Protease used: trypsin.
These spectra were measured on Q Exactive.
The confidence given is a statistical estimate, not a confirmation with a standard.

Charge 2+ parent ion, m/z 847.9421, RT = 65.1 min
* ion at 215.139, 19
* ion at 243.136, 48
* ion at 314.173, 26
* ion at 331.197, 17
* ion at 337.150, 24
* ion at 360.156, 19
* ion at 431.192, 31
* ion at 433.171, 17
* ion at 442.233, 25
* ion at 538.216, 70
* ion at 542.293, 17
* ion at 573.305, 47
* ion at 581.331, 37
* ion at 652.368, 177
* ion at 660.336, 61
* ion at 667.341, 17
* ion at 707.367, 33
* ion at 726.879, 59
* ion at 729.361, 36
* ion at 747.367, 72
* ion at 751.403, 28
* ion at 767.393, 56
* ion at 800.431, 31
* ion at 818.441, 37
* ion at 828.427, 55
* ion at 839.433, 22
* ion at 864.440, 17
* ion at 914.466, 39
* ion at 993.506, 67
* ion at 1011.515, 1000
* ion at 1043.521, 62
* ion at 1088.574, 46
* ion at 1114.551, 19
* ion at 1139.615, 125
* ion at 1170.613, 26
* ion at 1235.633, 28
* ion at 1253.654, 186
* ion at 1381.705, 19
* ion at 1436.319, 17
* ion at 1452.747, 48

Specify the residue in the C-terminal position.
F, that is, phenylalanine.

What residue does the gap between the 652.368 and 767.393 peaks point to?
The peaks are 115.025 apart, matching aspartate (D) with residue mass 115.027.

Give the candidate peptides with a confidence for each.
IEAQNKPFDAKTSVF, probability 0.99

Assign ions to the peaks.
y9+ at 1011.52 | y11+ at 1253.65 | y6+ at 652.37 | y10+ at 1139.62 | y9-H2O+ at 993.51 | b9+ at 1043.52 | internal PFDAKT at 660.34 | y13++ at 726.88 | y7+ at 767.39 | y13+ at 1452.75 | b2+ at 243.14 | y8+ at 914.47 | y5+ at 581.33 | b13-NH3++ at 707.37 | internal PFDA at 431.19 | y11-H2O+ at 1235.63 | b3+ at 314.17 | b4+ at 442.23 | precursor-NH3++ at 839.43 | y12+ at 1381.71 | a2+ at 215.14 | b10+ at 1114.55 | internal PFD at 360.16 | b6-NH3+ at 667.34

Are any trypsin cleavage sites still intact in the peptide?
Missed cleavages: 1; C-terminal to K11.

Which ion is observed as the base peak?
The peak at m/z 1011.515 comes from y9+, that is, the last 9 residues (PFDAKTSVF), charge 1+.

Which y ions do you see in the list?
y5, y6, y7, y8, y9, y10, y11, y12 and y13.